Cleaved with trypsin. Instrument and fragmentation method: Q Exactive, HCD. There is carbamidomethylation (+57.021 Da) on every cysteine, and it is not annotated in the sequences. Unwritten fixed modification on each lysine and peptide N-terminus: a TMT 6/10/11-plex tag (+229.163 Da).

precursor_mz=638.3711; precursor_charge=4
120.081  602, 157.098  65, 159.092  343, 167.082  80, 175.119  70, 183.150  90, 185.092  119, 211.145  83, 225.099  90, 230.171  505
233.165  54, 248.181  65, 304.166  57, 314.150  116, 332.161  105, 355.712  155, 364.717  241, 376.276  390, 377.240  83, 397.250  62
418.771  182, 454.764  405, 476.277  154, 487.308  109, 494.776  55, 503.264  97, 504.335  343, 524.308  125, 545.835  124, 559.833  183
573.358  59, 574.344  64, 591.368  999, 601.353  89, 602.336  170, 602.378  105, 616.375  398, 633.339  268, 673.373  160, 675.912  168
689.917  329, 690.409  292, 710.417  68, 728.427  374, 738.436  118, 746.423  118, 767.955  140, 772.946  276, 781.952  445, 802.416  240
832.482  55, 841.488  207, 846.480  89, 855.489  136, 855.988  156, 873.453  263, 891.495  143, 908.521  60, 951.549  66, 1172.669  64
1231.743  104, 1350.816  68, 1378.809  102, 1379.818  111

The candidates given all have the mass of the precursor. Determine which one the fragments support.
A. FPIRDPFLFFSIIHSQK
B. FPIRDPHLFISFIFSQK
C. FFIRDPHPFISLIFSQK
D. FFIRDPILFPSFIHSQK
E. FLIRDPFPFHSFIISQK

D; FFIRDPILFPSFIHSQK.

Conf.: secure
Assignments: 120.081 -> immonium F | 157.098 -> internal PS-28 | 167.082 -> internal PS-18 | 183.150 -> internal PI-28 | 185.092 -> internal PS | 211.145 -> internal PI | 225.099 -> internal HS | 230.171 -> cleaved tag | 314.150 -> internal FPS-18 | 332.161 -> internal FPS | 355.712 -> y4-18^2 | 364.717 -> y4^2 | 376.276 -> y1 | 377.240 -> b1 | 397.250 -> b4^2 | 454.764 -> b5^2 | 487.308 -> y2-17 | 494.776 -> b6-17^2 | 504.335 -> y2 | 524.308 -> b2 | 559.833 -> b7^2 | 573.358 -> y3-18 | 574.344 -> y3-17 | 591.368 -> y3 | 616.375 -> b8^2 | 710.417 -> y4-18 | 728.427 -> y4 | 738.436 -> b10^2 | 772.946 -> b11-18^2 | 781.952 -> b11^2 | 846.480 -> b12-18^2 | 855.489 -> b12^2 | 855.988 -> b12^2+i | 891.495 -> b5-17 | 908.521 -> b5 | 1172.669 -> y8 | 1231.743 -> b8 | 1350.816 -> a9 | 1378.809 -> b9 | 1379.818 -> b9+i